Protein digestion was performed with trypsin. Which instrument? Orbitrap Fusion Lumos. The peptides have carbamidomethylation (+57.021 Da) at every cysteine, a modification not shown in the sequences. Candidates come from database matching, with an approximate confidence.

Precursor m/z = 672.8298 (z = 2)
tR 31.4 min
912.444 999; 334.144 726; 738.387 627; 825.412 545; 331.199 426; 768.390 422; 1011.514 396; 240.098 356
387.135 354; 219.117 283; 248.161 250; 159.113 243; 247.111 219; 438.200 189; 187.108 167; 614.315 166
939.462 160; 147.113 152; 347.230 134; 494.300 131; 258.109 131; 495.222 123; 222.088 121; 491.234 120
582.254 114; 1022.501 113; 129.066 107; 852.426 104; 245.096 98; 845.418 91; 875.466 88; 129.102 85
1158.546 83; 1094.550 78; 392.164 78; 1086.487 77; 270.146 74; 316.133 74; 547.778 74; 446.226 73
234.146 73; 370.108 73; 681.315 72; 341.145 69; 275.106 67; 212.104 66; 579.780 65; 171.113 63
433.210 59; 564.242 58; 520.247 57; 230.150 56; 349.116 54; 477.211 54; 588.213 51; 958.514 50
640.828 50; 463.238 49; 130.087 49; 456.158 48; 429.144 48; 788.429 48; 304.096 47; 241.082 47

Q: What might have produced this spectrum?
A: SVM[Oxidation]VSGPGPADPSK
Confidence in the match: firm

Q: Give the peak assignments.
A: {"y1-H2O": 129.102, "y1-NH3": 130.087, "y1": 147.113, "a2": 159.113, "b2": 187.108, "internal GPG": 212.104, "internal VM[Oxidation]-CO": 219.117, "y2": 234.146, "internal VM[Oxidation]": 247.111, "b3-CH4SO": 270.146, "b3-H2O": 316.133, "y3": 331.199, "b3": 334.144, "internal GPAD": 341.145, "b4": 433.210, "internal PGPAD": 438.200, "y4": 446.226, "b5": 520.247, "y12-CH4SO++": 547.778, "y12++": 579.780, "y6": 614.315, "p-CH4SO++": 640.828, "y8": 768.390, "y9": 825.412, "y10": 912.444, "y11": 1011.514, "y12-CH4SO": 1094.550, "y12": 1158.546}